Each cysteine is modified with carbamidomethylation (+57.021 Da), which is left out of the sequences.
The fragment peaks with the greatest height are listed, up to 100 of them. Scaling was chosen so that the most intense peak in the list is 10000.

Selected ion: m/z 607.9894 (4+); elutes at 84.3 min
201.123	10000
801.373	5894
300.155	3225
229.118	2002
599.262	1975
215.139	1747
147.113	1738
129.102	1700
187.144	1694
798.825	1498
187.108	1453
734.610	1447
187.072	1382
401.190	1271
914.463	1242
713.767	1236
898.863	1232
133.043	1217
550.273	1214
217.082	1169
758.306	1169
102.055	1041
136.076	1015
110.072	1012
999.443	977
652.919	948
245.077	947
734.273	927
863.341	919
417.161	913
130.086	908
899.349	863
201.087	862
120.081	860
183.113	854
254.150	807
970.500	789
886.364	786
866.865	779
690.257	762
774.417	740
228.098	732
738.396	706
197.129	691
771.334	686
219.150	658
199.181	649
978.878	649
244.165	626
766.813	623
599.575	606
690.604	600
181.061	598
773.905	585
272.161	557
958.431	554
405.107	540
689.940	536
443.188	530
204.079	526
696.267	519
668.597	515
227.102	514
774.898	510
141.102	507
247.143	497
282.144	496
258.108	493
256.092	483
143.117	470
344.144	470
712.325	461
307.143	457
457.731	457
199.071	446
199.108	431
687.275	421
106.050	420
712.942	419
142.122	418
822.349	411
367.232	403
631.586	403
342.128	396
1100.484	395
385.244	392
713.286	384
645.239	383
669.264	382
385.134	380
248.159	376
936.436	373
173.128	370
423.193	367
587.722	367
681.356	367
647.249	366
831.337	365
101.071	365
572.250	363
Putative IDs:
1) DLDECAEGLHDCESRGM[Oxidation]MCK, tentative
2) DLDECAEGLHDCESRGMM[Oxidation]CK, tentative
The doubt is over which residue is modified.
Source protein: Fibrillin-2 (FBN2, P35556); Species: Homo sapiens; Neutral mass: 2427.928 Da
Peak annotations, taking the likeliest candidate: 102.055 (immonium E), 110.072 (immonium H), 129.102 (y1-H2O), 130.086 (y1-NH3), 133.043 (immonium C(cam)), 147.113 (y1), 201.123 (a2), 229.118 (b2), 258.108 (internal-AEG), 282.144 (internal-EGL-H2O), 300.155 (internal-EGL), 307.143 (y2), 344.144 (b3), 405.107 (internal-DEC), 443.188 (y7++), 587.722 (y9++), 599.575 (y15+++), 645.239 (y10++), 652.919 (y16+++), 713.767 (y11++), 734.273 (y18+++), 734.610 (y18+++ isotope), 798.825 (y13++), 831.337 (y14-CH4SO++), 863.341 (y14++), 866.865 (y15-CH4SO++), 898.863 (y15++), 978.878 (y16++)

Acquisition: Organism: Homo sapiens. The digesting enzyme was trypsin. Precursor fragmentation: HCD.